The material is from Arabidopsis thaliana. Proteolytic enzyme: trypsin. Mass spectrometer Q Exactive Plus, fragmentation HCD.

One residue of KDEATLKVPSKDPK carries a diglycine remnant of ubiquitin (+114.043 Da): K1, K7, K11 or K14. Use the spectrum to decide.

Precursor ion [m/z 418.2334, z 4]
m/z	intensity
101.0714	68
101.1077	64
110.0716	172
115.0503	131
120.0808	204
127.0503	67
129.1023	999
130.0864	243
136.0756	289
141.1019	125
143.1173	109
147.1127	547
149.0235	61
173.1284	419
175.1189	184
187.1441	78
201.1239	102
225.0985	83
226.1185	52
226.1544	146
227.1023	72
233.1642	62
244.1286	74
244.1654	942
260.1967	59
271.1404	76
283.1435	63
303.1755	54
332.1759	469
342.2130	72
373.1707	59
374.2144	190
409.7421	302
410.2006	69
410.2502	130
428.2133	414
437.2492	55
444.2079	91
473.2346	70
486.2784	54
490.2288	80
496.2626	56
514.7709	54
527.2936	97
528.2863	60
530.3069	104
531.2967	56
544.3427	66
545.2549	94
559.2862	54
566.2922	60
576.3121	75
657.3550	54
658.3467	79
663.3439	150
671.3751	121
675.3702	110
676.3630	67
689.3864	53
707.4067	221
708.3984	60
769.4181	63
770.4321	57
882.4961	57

Checked against y6 at 671.3751 and y7 at 770.4321: K7 fits, no fit for K11. Take b2 at 244.1286, b4 at 444.2079 and b5 at 545.2549: this evidence fits K7 and not K1. When tested against y1 at 147.1127, y2 at 244.1654 and y6 at 671.3751, the placement at K7 holds and the placement at K14 does not. Site: K7. Peptide: KDEATLK[GG]VPSKDPK.

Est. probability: 90%
Alternatives: KDEATLKVPSK[GG]DPK, 5%
Peak identities under the best match: y1-H2O = 129.1023, y2 = 244.1654, y1 = 147.1127, internal-PSKD = 428.2133, y1-NH3 = 130.0864, y2-H2O = 226.1544, y6 = 671.3751, b5 = 545.2549, b4 = 444.2079, b2 = 244.1286, b2-NH3 = 227.1023, a1 = 101.1077, b3 = 373.1707, y7 = 770.4321, b2-H2O = 226.1185